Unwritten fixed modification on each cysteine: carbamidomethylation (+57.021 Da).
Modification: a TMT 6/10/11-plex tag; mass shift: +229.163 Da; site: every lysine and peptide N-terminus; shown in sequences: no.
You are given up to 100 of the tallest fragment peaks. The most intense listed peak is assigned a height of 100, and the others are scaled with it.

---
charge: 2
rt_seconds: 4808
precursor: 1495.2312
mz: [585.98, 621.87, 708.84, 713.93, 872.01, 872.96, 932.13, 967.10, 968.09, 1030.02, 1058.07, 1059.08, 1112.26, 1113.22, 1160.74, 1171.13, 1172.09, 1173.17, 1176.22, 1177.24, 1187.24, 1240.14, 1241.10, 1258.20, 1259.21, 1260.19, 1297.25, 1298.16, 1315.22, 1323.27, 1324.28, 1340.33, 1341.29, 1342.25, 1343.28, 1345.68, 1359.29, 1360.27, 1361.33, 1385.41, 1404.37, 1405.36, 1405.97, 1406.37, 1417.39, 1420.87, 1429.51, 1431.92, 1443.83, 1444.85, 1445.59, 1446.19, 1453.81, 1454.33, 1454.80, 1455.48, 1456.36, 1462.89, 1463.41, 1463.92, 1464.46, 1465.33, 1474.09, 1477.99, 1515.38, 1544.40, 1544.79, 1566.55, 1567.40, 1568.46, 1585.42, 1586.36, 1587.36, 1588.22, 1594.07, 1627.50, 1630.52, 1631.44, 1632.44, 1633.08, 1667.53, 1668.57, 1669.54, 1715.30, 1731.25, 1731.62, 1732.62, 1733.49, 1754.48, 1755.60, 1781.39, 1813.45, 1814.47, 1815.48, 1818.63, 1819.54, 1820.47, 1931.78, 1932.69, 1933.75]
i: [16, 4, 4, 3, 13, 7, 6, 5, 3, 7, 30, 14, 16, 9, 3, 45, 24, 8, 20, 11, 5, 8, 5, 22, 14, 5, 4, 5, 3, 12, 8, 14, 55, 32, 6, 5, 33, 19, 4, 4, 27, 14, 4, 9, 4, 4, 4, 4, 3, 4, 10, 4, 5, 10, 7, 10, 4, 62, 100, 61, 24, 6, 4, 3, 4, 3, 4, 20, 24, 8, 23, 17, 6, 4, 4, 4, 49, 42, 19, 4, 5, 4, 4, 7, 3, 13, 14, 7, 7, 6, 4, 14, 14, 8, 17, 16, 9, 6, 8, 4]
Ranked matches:
1. NDYSYWLSTPEPMPM[Oxidation]SMQPLK [tentative, 50%]
2. NDYSYWLSTPEPMPMSM[Oxidation]QPLK [doubtful, 35%]
3. NDYSYWLSTPEPM[Oxidation]PMSMQPLK [doubtful, 15%]
Positional isomers that this scan does not fully resolve.
Source protein: Collagen alpha-5(IV) chain (COL4A5, P29400)
Protein positions: 1533-1553
Precursor neutral mass: 2988.448 Da
Assignments (top candidate): 585.98 is y3, 621.87 is b3, 708.84 is b4, 872.01 is b5, 872.96 is b5 M+1, 932.13 is y6, 1030.02 is a6, 1058.07 is b6, 1059.08 is b6 M+1, 1171.13 is b7, 1172.09 is b7 M+1, 1176.22 is y8, 1177.24 is y8 M+1, 1240.14 is b8-H2O, 1258.20 is b8, 1259.21 is b8 M+1, 1323.27 is y20++, 1341.29 is b9-H2O, 1342.25 is b9-H2O M+1, 1359.29 is b9, 1360.27 is b9 M+1, 1404.37 is y10, 1405.36 is y10 M+1, 1515.38 is y11-H2O, 1567.40 is b11-H2O, 1585.42 is b11, 1586.36 is b11 M+1, 1630.52 is y12, 1631.44 is y12 M+1, 1731.62 is y13, 1732.62 is y13 M+1, 1813.45 is b13, 1814.47 is b13 M+1, 1818.63 is y14, 1819.54 is y14 M+1, 1931.78 is y15, 1932.69 is y15 M+1

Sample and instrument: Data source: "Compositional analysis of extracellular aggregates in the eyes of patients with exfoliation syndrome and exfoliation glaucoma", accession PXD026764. Biological source: Homo sapiens. Recorded for this sample: material: lens capsule; fraction: 29% acetonitrile elution step. For digestion, trypsin was used. Recorded with CID fragmentation (instrument: Orbitrap Fusion). Expect fragment mass errors of up to 0.5 m/z.